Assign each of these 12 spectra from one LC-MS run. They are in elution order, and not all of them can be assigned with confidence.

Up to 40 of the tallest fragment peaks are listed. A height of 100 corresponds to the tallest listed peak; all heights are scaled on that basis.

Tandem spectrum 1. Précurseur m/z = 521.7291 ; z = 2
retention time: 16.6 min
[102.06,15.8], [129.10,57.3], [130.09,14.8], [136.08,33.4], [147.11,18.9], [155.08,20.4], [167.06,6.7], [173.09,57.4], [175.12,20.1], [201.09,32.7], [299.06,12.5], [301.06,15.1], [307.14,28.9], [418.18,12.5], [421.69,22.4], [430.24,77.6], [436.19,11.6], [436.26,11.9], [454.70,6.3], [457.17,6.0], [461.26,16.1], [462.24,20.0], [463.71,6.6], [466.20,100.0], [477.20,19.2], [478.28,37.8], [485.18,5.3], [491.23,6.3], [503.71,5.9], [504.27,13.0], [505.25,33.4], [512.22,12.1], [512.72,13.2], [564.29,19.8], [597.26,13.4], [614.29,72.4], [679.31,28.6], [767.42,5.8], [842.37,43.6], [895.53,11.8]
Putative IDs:
1) AEYDKEC(cam)K (prob. 0.95)
Monoisotopic mass: 1041.4437 Da | Precursor error: -0.1 ppm | Neutral mass: 1041.444 Da | Residues whose order the peaks leave open: A1-E2, D4-K5
What each peak is: y1+ (147.11), y2+ (307.14), y3+ (436.19), y5+ (679.31), y6+ (842.37), y6++ (421.69), b2+ (201.09), y1-H2O+ (129.10), y1-NH3+ (130.09), y3-H2O+ (418.18), y7-H2O++ (477.20), a2+ (173.09), parent-H2O++ (512.72), E immonium (102.06), Y immonium (136.08)

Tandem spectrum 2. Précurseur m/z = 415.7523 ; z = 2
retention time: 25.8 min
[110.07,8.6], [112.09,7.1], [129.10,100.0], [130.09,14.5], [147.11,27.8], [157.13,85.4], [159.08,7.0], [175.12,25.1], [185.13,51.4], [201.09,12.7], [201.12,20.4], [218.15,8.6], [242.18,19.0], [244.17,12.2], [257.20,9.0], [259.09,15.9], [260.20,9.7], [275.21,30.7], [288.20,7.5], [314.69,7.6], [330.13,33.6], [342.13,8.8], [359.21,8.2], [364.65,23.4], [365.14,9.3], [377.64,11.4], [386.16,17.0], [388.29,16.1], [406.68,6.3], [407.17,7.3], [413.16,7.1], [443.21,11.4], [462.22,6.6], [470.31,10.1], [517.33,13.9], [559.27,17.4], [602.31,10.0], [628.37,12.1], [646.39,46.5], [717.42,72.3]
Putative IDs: no reliable match
Neutral mass: 829.490 Da

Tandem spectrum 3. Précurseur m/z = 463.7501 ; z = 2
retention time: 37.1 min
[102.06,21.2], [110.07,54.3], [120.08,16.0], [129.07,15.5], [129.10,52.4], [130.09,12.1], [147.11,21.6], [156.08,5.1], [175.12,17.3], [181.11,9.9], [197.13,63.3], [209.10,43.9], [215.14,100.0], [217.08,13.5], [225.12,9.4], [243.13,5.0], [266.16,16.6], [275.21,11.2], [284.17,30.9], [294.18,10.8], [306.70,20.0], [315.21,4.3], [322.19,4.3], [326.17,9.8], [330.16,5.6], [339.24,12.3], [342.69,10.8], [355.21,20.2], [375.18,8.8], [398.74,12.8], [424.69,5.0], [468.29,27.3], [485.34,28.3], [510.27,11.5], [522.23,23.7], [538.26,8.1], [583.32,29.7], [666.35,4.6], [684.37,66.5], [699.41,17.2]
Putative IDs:
1) EITDLAHK (prob. 0.98)
Monoisotopic mass: 925.4869 Da | Precursor error: -1.3 ppm | Neutral mass: 925.486 Da | Residues whose order the peaks leave open: E1-I2
What each peak is: y1+ (147.11), y2+ (284.17), y3+ (355.21), y4+ (468.29), y5+ (583.32), y6+ (684.37), y6++ (342.69), b2+ (243.13), y1-H2O+ (129.10), y1-NH3+ (130.09), y2-H2O+ (266.16), y6-H2O+ (666.35), b2-H2O+ (225.12), b3-H2O+ (326.17), a1+ (102.06), a2+ (215.14), AH-CO internal (181.11), AH internal (209.10), TD internal (217.08), LAH internal (322.19), ITD internal (330.16), H immonium (110.07)

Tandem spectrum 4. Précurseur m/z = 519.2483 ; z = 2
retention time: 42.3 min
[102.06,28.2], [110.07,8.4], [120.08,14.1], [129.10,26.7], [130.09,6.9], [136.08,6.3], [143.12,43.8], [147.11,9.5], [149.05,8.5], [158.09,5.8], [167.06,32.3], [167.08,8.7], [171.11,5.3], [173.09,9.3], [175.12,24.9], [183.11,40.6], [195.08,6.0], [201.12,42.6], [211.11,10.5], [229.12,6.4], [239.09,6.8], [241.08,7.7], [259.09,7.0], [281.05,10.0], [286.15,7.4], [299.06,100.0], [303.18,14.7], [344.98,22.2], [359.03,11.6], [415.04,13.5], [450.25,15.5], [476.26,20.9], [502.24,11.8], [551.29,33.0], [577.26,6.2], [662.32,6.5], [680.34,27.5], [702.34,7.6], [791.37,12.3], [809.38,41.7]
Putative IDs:
1) EVEETFQR (prob. 0.99)
Monoisotopic mass: 1036.4825 Da | Precursor error: -0.5 ppm | Neutral mass: 1036.482 Da | Residues whose order the peaks leave open: E1-V2
What each peak is: y1+ (175.12), y2+ (303.18), y3+ (450.25), y4+ (551.29), y5+ (680.34), y6+ (809.38), b2+ (229.12), y1-NH3+ (158.09), y2-NH3+ (286.15), y5-H2O+ (662.32), y6-H2O+ (791.37), b2-H2O+ (211.11), a1+ (102.06), a2+ (201.12), F immonium (120.08)

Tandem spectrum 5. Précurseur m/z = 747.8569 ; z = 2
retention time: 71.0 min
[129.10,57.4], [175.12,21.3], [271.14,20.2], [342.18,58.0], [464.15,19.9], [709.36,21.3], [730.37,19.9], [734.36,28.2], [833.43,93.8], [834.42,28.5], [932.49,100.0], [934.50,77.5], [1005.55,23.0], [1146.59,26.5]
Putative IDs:
1) STC(cam)DVVVTMQAQR (prob. 0.99)
Monoisotopic mass: 1493.6966 Da | Precursor error: +1.7 ppm | Neutral mass: 1493.699 Da | Residues whose order the peaks leave open: S1-C3, T8-Q12
What each peak is: y1+ (175.12), y6+ (734.36), y7+ (833.43), y8+ (932.49), y10+ (1146.59), b4+ (464.15)

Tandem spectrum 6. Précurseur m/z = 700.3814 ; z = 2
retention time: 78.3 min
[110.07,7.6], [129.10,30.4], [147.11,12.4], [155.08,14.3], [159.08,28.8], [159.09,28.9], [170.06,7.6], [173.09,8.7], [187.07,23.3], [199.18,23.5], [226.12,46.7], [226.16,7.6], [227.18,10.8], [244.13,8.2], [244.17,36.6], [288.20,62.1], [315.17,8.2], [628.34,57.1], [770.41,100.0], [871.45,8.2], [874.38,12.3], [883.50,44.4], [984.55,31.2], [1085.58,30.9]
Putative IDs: unidentified
Neutral mass: 1398.748 Da

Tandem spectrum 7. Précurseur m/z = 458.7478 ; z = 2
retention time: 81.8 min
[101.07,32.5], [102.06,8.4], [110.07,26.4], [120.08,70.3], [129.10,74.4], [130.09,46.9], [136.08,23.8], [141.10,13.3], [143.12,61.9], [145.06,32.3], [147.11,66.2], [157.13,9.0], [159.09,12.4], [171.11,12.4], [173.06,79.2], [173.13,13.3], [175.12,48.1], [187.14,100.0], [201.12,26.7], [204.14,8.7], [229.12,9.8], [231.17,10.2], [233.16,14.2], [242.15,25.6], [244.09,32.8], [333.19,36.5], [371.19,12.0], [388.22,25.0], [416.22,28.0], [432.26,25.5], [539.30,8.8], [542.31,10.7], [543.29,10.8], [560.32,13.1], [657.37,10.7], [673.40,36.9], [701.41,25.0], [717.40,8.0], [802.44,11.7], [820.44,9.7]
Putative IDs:
1) DGALQVWK (prob. 0.95)
Monoisotopic mass: 915.4814 Da | Precursor error: -0.4 ppm | Neutral mass: 915.481 Da | Residues whose order the peaks leave open: D1-G2
What each peak is: y1+ (147.11), y2+ (333.19), y3+ (432.26), y4+ (560.32), y5+ (673.40), b2+ (173.06), b3+ (244.09), y1-H2O+ (129.10), y1-NH3+ (130.09), y4-H2O+ (542.31), y4-NH3+ (543.29), a2+ (145.06), GAL internal (242.15), Q immonium (101.07), W immonium (159.09)

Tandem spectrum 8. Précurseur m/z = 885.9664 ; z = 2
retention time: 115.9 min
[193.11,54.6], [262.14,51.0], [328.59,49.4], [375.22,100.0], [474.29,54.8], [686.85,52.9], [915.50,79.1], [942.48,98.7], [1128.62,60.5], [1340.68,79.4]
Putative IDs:
1) LTENGQNVDLNVVLDK (prob. 0.90)
Monoisotopic mass: 1769.9159 Da | Precursor error: +1.3 ppm | Neutral mass: 1769.918 Da | Residues whose order the peaks leave open: L1-Q6, N7-V8, D9-V12, D15-K16
What each peak is: y2+ (262.14), y3+ (375.22), y4+ (474.29), y8+ (915.50), y10+ (1128.62)

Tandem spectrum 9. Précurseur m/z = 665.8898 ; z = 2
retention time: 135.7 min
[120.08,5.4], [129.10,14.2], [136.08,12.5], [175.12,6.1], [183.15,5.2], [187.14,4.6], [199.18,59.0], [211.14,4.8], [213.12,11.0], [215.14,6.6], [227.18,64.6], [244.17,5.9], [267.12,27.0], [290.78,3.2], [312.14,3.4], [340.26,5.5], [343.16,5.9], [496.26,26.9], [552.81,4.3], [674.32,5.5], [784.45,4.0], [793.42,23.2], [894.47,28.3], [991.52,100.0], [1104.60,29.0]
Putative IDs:
1) IILPTEGYIVGR (prob. 0.90)
Monoisotopic mass: 1329.7656 Da | Precursor error: -0.4 ppm | Neutral mass: 1329.765 Da | Residues whose order the peaks leave open: E6-G11
What each peak is: y1+ (175.12), y7+ (793.42), y8+ (894.47), y9+ (991.52), y9++ (496.26), y10+ (1104.60), y10++ (552.81), b2+ (227.18), b3+ (340.26), a2+ (199.18), LP-CO internal (183.15), LP internal (211.14), Y immonium (136.08)

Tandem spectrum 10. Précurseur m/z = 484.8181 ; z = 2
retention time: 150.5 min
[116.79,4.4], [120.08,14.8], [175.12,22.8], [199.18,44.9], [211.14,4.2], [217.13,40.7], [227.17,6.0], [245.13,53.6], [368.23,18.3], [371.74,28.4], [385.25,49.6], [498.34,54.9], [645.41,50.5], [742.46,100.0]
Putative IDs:
1) FPLLLPIR (prob. 0.85)
2) another sequence or form (prob. 0.15)
Monoisotopic mass: 967.6219 Da | Precursor error: -0.2 ppm | Neutral mass: 967.622 Da | Residues whose order the peaks leave open: F1-P2, P6-I7
What each peak is: y1+ (175.12), y3+ (385.25), y4+ (498.34), b2+ (245.13), y3-NH3+ (368.23), a2+ (217.13), LL-CO internal (199.18), PL internal (211.14), LL internal (227.17), F immonium (120.08)

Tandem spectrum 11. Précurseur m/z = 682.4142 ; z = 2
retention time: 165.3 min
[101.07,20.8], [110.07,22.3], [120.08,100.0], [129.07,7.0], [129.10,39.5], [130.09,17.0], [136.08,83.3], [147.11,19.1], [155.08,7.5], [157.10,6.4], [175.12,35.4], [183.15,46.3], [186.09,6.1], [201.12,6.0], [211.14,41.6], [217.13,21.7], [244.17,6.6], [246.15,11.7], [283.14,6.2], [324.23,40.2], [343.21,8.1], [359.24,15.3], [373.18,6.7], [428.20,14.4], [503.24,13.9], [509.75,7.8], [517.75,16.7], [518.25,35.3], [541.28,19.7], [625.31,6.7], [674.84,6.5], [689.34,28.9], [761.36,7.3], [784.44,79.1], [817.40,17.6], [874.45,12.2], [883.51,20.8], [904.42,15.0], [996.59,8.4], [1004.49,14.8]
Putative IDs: unidentified
Neutral mass: 1362.814 Da

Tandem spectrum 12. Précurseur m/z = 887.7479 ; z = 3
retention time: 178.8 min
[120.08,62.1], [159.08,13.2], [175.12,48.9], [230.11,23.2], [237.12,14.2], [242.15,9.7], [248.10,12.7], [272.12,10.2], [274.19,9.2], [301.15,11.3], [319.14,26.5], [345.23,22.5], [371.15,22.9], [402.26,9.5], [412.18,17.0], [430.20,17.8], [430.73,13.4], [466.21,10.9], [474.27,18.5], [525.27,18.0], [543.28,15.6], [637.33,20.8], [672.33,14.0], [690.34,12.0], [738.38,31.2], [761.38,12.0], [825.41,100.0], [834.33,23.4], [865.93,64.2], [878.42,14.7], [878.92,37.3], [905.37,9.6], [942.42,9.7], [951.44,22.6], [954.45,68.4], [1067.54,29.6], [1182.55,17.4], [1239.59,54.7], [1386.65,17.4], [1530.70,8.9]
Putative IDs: not identified
Neutral mass: 2660.222 Da

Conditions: For digestion, trypsin was used. Mass spectrometer: Q Exactive.